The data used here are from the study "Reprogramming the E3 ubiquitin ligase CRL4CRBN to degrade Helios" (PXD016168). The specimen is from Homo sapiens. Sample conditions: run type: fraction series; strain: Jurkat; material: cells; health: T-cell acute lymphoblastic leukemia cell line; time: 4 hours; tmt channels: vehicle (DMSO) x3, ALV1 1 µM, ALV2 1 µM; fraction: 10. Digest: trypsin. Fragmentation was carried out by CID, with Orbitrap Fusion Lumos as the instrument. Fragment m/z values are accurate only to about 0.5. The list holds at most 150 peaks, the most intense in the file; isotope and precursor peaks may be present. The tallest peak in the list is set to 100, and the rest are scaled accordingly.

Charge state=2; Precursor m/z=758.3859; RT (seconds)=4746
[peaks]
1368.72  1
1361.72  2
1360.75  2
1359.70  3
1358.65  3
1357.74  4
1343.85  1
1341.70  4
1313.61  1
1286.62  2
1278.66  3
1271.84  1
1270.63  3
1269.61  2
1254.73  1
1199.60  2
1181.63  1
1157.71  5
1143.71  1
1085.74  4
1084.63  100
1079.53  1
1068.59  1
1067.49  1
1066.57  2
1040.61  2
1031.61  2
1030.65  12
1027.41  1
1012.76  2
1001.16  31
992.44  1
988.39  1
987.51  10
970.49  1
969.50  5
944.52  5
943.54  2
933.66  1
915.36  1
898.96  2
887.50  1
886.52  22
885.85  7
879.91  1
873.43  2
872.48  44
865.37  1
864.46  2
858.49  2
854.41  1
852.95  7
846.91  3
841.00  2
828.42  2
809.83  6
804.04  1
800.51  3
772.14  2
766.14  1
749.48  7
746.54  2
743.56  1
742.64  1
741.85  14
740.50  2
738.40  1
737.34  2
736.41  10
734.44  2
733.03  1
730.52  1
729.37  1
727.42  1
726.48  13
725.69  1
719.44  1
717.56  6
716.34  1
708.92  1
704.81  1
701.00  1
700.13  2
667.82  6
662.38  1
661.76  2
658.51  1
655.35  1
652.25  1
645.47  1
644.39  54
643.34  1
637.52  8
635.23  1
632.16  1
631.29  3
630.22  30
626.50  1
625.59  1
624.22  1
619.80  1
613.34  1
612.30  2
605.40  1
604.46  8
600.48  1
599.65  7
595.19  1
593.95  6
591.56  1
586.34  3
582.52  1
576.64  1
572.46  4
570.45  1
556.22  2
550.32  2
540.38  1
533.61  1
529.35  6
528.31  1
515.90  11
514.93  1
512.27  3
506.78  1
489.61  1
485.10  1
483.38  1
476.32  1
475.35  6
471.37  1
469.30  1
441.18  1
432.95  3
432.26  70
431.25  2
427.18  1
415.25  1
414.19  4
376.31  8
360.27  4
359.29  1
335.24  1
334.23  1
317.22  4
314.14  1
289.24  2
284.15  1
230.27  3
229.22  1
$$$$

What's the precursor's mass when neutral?
That works out to 1514.757 Da: (m/z − 1.00728) × 2.

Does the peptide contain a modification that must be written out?
Yes, the peptide has a TMT 6/10/11-plex tag on the N-terminus.

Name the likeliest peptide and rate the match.
[TMT6plex]-SDPDLETPWAR - 0.99

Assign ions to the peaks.
b1 = 317.22, y3 or b2 = 432.26, y5 = 630.22, y5 13C = 631.29, b4 = 644.39, b4 13C = 645.47, parent-H2O(2+) = 749.48, y7 = 872.48, y7 13C = 873.43, b6 = 886.52, b6 13C = 887.50, y8 or b7 = 987.51, y9 = 1084.63, y9 13C = 1085.74, y10 = 1199.60, b9 = 1270.63, b10 = 1341.70

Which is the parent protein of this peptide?
GATOR2 complex protein WDR59 (WDR59, Q6PJI9), residues 711 to 721.

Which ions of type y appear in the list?
y5, y7, y9 and y10.

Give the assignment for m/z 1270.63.
Identity of m/z 1270.63: b9 - the first 9 residues (SDPDLETPW), charge 1+.

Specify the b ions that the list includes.
b1, b4, b6, b9 and b10.